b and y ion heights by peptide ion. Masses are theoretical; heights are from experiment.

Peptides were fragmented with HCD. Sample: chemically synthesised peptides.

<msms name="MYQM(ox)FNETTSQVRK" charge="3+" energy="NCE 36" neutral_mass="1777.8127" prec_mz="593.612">
<mz>147.113 295.111 303.214 309.190 359.714 402.282 410.238 423.170 474.759 530.341 531.781 570.205 605.315 617.373 678.832 717.273 718.421 742.862 819.468 948.511 1062.554 1209.622</mz>
<RelativeIntensity>10 29 18 9 9 18 7 21 2 28 9 9 14 80 16 2 100 6 79 46 44 34</RelativeIntensity>
<assignment>"y1" "b2" "y2" "y5²⁺" "y6²⁺" "y3" "y7²⁺" "b3" "y8²⁺" "y4" "y9²⁺" "b4" "y10²⁺" "y5" "y11²⁺" "b5" "y6" "y12²⁺" "y7" "y8" "y9" "y10"</assignment>
</msms>

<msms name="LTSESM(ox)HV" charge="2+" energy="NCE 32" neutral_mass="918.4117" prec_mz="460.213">
<mz>118.086 215.139 255.145 402.181 489.213 618.255 705.287 806.335</mz>
<RelativeIntensity>5 40 70 9 32 16 100 49</RelativeIntensity>
<assignment>"y1" "b2" "y2" "y3" "y4" "y5" "y6" "y7"</assignment>
</msms>

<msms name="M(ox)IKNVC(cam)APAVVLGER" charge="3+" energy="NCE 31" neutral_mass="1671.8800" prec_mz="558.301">
<mz>175.119 261.127 301.670 304.162 361.183 381.685 417.204 420.751 465.730 474.267 501.249 503.265 550.783 573.336 602.333 672.404 706.888 743.441 762.364 833.401 840.494 911.531 1001.491</mz>
<RelativeIntensity>15 5 2 3 29 11 9 36 14 39 10 4 2 56 15 61 2 35 10 34 100 12 8</RelativeIntensity>
<assignment>"y1" "b2" "b5²⁺" "y2" "y3" "b6²⁺" "b7²⁺" "y8²⁺" "b8²⁺" "y4" "b9²⁺" "b4" "b10²⁺" "y5" "b5" "y6" "y13²⁺" "y7" "b6" "b7" "y8" "y9" "b9"</assignment>
</msms>

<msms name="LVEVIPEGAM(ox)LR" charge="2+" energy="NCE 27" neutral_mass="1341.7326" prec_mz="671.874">
<mz>213.160 342.202 395.200 441.271 451.742 554.355 563.297 692.340 789.392 902.476 1001.545 1130.587</mz>
<RelativeIntensity>19 38 12 42 3 8 4 2 100 15 6 8</RelativeIntensity>
<assignment>"b2" "b3" "y7²⁺" "b4" "y8²⁺" "b5" "y5" "y6" "y7" "y8" "y9" "y10"</assignment>
</msms>

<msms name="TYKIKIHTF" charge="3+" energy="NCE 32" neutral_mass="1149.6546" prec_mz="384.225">
<mz>166.086 265.118 267.134 404.193 442.771 443.779 506.297 517.277 525.311 645.372 758.456</mz>
<RelativeIntensity>100 8 41 44 15 22 12 16 14 32 39</RelativeIntensity>
<assignment>"y1" "b2" "y2" "y3" "b7²⁺" "y7²⁺" "b4" "y4" "y8²⁺" "y5" "y6"</assignment>
</msms>

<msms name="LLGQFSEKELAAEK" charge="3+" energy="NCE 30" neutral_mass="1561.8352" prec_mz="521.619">
<mz>147.113 227.175 284.197 412.255 502.767 559.324 576.301 640.330 668.841 725.383 775.398 788.451 917.494 1004.526 1151.594</mz>
<RelativeIntensity>7 17 1 2 5 2 25 5 100 36 1 11 9 23 20</RelativeIntensity>
<assignment>"y1" "b2" "b3" "b4" "y9²⁺" "b5" "y10²⁺" "y11²⁺" "y12²⁺" "y13²⁺" "b7" "y7" "y8" "y9" "y10"</assignment>
</msms>

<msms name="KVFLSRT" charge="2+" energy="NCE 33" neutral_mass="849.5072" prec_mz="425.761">
<mz>120.066 228.171 276.167 363.199 375.239 476.283 623.351 722.420</mz>
<RelativeIntensity>9 7 2 10 8 17 100 42</RelativeIntensity>
<assignment>"y1" "b2" "y2" "y3" "b3" "y4" "y5" "y6"</assignment>
</msms>

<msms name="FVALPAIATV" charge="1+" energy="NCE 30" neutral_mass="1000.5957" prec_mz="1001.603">
<mz>247.144 318.181 431.265 528.318 571.345 599.355 684.429 712.439</mz>
<RelativeIntensity>36 100 22 12 74 50 15 9</RelativeIntensity>
<assignment>"b2" "b3" "b4" "b5" "y6" "b6" "y7" "b7"</assignment>
</msms>

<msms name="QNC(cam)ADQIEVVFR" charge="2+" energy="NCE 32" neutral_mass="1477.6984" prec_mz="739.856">
<mz>175.119 243.109 322.187 403.139 421.256 474.177 520.324 589.203 618.806 649.367 717.262 762.451 890.509 1005.536 1076.573 1236.604 1350.647</mz>
<RelativeIntensity>32 35 47 15 58 3 54 6 2 100 2 62 70 84 64 52 7</RelativeIntensity>
<assignment>"y1" "b2" "y2" "b3" "y3" "b4" "y4" "b5" "y10²⁺" "y5" "b6" "y6" "y7" "y8" "y9" "y10" "y11"</assignment>
</msms>

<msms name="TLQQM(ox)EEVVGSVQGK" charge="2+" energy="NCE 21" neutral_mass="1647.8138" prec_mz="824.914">
<mz>204.134 215.139 332.193 343.198 431.261 471.256 518.293 575.315 618.292 653.819 674.383 717.848 747.334 773.452 774.390 876.377 902.494 975.445 1031.537 1074.514 1131.535 1178.572 1218.567 1306.631 1445.694</mz>
<RelativeIntensity>22 4 22 13 13 9 9 70 9 13 43 100 9 17 9 9 9 22 17 30 4 17 4 26 9</RelativeIntensity>
<assignment>"y2" "b2" "y3" "b3" "y4" "b4" "y5" "y6" "b5" "y12²⁺" "y7" "y13²⁺" "b6" "y8" "y14²⁺" "b7" "y9" "b8" "y10" "b9" "b10" "y11" "b11" "y12" "b13"</assignment>
</msms>

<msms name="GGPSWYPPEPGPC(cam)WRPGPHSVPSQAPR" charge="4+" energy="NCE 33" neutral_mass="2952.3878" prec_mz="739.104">
<mz>175.119 212.103 272.172 299.135 328.180 485.214 558.299 610.306 615.323 629.313 648.278 655.352 661.664 693.373 737.029 754.421 769.380 786.413 841.453 866.428 914.955 943.466 991.992 1056.513 1105.040 1153.566 1229.639</mz>
<RelativeIntensity>3 3 3 4 4 4 3 5 4 3 4 30 38 3 7 3 100 4 5 3 8 11 66 7 27 4 4</RelativeIntensity>
<assignment>"y1" "b3" "y2" "b4" "y6²⁺" "b5" "y5" "y16³⁺" "y12²⁺" "y17³⁺" "b6" "y6" "y18³⁺" "y13²⁺" "y20³⁺" "y7" "y21³⁺" "y14²⁺" "y8" "y15²⁺" "y16²⁺" "y17²⁺" "y18²⁺" "y19²⁺" "y20²⁺" "y21²⁺" "y12"</assignment>
</msms>

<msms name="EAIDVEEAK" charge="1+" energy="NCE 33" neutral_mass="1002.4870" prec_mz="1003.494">
<mz>147.113 201.087 218.150 314.171 347.193 429.198 476.235 528.266 575.304 657.309 690.330 803.415</mz>
<RelativeIntensity>18 40 40 11 50 86 100 34 72 31 44 20</RelativeIntensity>
<assignment>"y1" "b2" "y2" "b3" "y3" "b4" "y4" "b5" "y5" "b6" "y6" "y7"</assignment>
</msms>